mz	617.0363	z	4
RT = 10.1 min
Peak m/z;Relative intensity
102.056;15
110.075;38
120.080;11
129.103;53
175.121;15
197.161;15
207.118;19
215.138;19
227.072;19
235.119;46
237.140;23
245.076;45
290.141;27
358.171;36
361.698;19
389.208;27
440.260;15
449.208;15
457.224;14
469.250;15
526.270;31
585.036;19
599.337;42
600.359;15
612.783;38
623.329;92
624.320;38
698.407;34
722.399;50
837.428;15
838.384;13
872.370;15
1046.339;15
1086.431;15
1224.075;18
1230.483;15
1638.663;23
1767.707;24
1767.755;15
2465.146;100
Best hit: KLEDIVPSSHNC[+305.0682]DVPHVDR [0.85]
Modified residues: glutathionylation on C12; Precursor error: +2.0 ppm; Cleavages seen: 9 of 18; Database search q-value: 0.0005; Observed mass: 2464.116 Da
Interpreted peaks: y1 (175.121); y2 (290.141); y3 (389.208); y4 (526.270); y5 (623.329); y6 (722.399); y6^2 (361.698); y7 (837.428); y13 (1767.707); b5 (599.337); b6 (698.407); b13^2 (872.370); b4-NH3^2 (235.119); precursor-NH3^4 (612.783); ED internal (245.076); EDIV internal (457.224); imm(E) (102.056)

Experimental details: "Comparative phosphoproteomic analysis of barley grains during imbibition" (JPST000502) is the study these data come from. Sample conditions: organism: Hordeum vulgare; strain: Golden Promise; material: embryo; extract: phosphopeptide enrichment (HAMMOC, titania). For digestion, trypsin was used. The experiment used TripleTOF 5600 as its mass spectrometer.